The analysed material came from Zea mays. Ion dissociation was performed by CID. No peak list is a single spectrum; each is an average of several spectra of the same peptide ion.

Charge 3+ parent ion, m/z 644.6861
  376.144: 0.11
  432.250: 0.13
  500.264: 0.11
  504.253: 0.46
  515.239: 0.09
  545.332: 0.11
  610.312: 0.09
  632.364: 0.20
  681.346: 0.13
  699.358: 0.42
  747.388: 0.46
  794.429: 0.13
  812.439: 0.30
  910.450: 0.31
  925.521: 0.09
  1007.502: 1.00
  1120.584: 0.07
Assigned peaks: 432.250 = y4; 545.332 = y5; 632.364 = y6; 747.388 = y7; 910.450 = y8; 1007.502 = y9; 504.253 = y9++; 1120.584 = y10; 500.264 = b5; 699.358 = b8; 812.439 = b9; 925.521 = b10; 610.312 = b7-H2O; 681.346 = b8-H2O; 794.429 = b9-H2O; 376.144 = int(PYD)
Likeliest peptide: ALSEVAGALLPYDSLSAVR
Match confidence: 99%
Modifications: none; Molecular formula: C86H142N22O28; Calculated monoisotopic mass: 1931.0364 Da